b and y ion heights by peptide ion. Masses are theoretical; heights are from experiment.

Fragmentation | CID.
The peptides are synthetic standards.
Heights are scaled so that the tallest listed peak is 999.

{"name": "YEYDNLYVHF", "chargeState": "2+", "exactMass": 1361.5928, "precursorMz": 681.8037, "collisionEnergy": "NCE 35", "moz": [293.113, 303.145, 402.214, 456.177, 535.751, 565.277, 571.203, 599.264, 792.404, 798.330, 907.431, 961.394, 1060.462, 1070.494, 1197.521, 1199.537], "rel_int": [440, 180, 120, 60, 70, 659, 90, 300, 180, 180, 280, 30, 50, 999, 20, 40], "annotation": ["b2", "y2", "y3", "b3", "y8++", "y4", "b4", "b9++", "y6", "b6", "y7", "b7", "b8", "y8", "b9", "y9"]}

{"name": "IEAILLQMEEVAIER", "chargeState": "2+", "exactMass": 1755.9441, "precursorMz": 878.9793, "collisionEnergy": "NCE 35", "moz": [304.162, 314.171, 417.246, 427.255, 488.283, 540.339, 552.771, 587.351, 609.313, 653.423, 665.855, 716.394, 722.397, 757.916, 781.482, 822.437, 845.436, 912.522, 976.477, 1041.565, 1104.535, 1170.608, 1217.620, 1269.676, 1330.703, 1340.713, 1443.788, 1453.797, 1514.825, 1582.840], "rel_int": [190, 170, 410, 280, 679, 400, 10, 330, 30, 350, 20, 340, 40, 60, 240, 20, 559, 190, 799, 130, 999, 190, 749, 330, 480, 320, 50, 160, 40, 50], "annotation": ["y2", "b3", "y3", "b4", "y4", "b5", "y9++", "y5", "y10++", "b6", "y11++", "y6", "y12++", "y13++", "b7", "y14++", "y7", "b8", "y8", "b9", "y9", "b10", "y10", "b11", "y11", "b12", "y12", "b13", "y13", "b14"]}

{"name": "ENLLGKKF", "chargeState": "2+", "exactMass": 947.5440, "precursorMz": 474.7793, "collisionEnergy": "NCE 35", "moz": [166.086, 240.152, 244.093, 294.181, 296.694, 328.192, 353.237, 357.177, 392.240, 410.258, 422.276, 479.298, 527.282, 592.382, 655.377, 705.466, 783.472, 819.509], "rel_int": [599, 20, 440, 709, 70, 40, 120, 579, 909, 919, 150, 380, 60, 999, 200, 500, 679, 20], "annotation": ["y1", "y4++", "b2", "y2", "y5++", "b6++", "y6++", "b3", "b7++", "y7++", "y3", "y4", "b5", "y5", "b6", "y6", "b7", "y7"]}

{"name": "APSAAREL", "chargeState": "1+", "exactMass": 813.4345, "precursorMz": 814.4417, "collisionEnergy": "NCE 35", "moz": [256.129, 327.166, 398.203, 417.246, 488.283, 554.305, 559.320, 646.352, 683.347, 743.405], "rel_int": [49, 146, 195, 73, 73, 999, 219, 634, 828, 73], "annotation": ["b3", "b4", "b5", "y3", "y4", "b6", "y5", "y6", "b7", "y7"]}

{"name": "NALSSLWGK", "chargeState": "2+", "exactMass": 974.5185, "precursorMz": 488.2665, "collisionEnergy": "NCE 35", "moz": [186.087, 204.134, 299.171, 386.203, 390.214, 395.727, 431.245, 503.298, 586.320, 590.330, 677.362, 772.399, 790.446, 861.483], "rel_int": [200, 70, 450, 80, 80, 10, 20, 40, 20, 160, 999, 50, 759, 10], "annotation": ["b2", "y2", "b3", "b4", "y3", "y7++", "y8++", "y4", "b6", "y5", "y6", "b7", "y7", "y8"]}

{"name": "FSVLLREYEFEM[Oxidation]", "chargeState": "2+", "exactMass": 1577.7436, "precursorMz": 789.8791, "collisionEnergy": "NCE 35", "moz": [295.096, 334.176, 442.164, 447.260, 510.211, 560.344, 569.301, 571.207, 623.295, 642.835, 672.829, 707.356, 716.445, 734.270, 845.488, 863.313, 1008.551, 1019.414, 1132.498, 1137.594, 1245.582, 1284.662, 1344.650, 1413.705], "rel_int": [160, 30, 420, 50, 20, 30, 30, 220, 20, 30, 50, 150, 250, 230, 220, 110, 659, 250, 200, 999, 80, 589, 20, 480], "annotation": ["y2", "b3", "y3", "b4", "y7++", "b5", "b9++", "y4", "y9++", "b10++", "y10++", "b11++", "b6", "y5", "b7", "y6", "b8", "y7", "y8", "b9", "y9", "b10", "y10", "b11"]}

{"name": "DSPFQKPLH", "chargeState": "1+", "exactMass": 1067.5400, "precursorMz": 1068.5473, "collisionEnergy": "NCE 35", "moz": [366.214, 447.187, 494.309, 575.246, 622.367, 703.341, 769.436, 800.394, 866.488, 913.478, 953.520], "rel_int": [40, 50, 110, 230, 40, 110, 40, 40, 310, 310, 999], "annotation": ["y3", "b4", "y4", "b5", "y5", "b6", "y6", "b7", "y7", "b8", "y8"]}

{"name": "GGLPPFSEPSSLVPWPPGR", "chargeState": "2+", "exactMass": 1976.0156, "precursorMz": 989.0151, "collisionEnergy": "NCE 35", "moz": [426.246, 569.308, 656.340, 709.378, 785.383, 808.446, 875.452, 921.531, 931.994, 960.504, 1008.562, 1169.584, 1192.647, 1268.652, 1321.690, 1408.722, 1551.784, 1652.843], "rel_int": [110, 20, 20, 390, 100, 50, 999, 10, 30, 10, 10, 40, 180, 300, 50, 40, 170, 30], "annotation": ["y4", "b6", "b7", "y6", "b8", "y7", "y16++", "y8", "y17++", "y18++", "y9", "b12", "y11", "b13", "y12", "y13", "b15", "y15"]}

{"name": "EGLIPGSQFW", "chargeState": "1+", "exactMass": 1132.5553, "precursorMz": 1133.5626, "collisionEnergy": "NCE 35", "moz": [721.330, 782.404, 834.414, 929.473], "rel_int": [999, 40, 60, 100], "annotation": ["y6", "b8", "y7", "b9"]}

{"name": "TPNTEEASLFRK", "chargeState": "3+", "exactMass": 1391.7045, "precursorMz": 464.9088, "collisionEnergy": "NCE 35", "moz": [199.108, 282.187, 325.703, 361.221, 425.743, 450.282, 490.264, 540.788, 543.241, 563.366, 597.809, 623.807, 646.336, 650.398, 672.284, 721.436, 743.321, 830.353], "rel_int": [171, 57, 114, 314, 685, 485, 143, 314, 57, 143, 942, 114, 999, 143, 143, 57, 57, 29], "annotation": ["b2", "y4++", "y5++", "y6++", "y7++", "y3", "y8++", "y9++", "b5", "y4", "y10++", "b11++", "y11++", "y5", "b6", "y6", "b7", "b8"]}